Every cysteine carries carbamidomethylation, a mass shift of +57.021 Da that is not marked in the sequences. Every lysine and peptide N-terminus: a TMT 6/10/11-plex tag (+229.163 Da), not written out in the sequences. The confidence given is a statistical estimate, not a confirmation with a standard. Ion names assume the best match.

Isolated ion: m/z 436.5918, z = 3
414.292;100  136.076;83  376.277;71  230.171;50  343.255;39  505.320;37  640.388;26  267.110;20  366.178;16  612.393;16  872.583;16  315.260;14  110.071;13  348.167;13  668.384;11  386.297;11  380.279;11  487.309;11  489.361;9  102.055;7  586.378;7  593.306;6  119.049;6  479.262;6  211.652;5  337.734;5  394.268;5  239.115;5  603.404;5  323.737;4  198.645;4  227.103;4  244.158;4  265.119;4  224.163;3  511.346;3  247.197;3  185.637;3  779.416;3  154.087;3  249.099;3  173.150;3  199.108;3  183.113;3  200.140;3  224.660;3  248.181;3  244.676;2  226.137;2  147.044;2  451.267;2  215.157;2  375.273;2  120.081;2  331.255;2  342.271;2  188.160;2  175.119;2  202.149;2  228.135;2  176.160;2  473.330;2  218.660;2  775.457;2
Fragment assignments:
376.277: y1
505.320: y2
668.384: y3
343.255: b1
414.292: b2
511.346: b3
640.388: b4
487.309: y2-H2O
244.158: y2-H2O^2
779.416: y4-H2O
315.260: a1
386.297: a2
612.393: a4
199.108: int PE-CO
227.103: int PE
102.055: imm E
136.076: imm Y
230.171: tag ion
Hits:
* LAPEYEK (near certain)
Modifications: only the fixed ones | Calculated monoisotopic mass: 1306.7538 Da | Precursor error: -0.2 ppm | Source protein: Protein disulfide-isomerase A4 (PDIA4, P13667) | Residues: 212-218 | Organism: Homo sapiens | Neutral mass: 1306.754 Da | Order taken from the database: none

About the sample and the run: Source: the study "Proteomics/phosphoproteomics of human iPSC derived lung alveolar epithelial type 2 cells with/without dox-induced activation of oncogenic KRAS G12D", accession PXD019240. Species of origin: Homo sapiens. Sample details: strain: iPSC line with NKX2-1 GFP and SFTPC tdTomato reporters; material: iPSC-derived alveolar epithelial type 2 cells; genotype: doxycycline-inducible KRAS G12D in AAVS1; extract: whole proteome; tmt mix: doxycycline vs vehicle. The protease used was trypsin. MS/MS acquired on Q Exactive HF-X. Charge deconvolution was applied to those fragments whose charge was readable.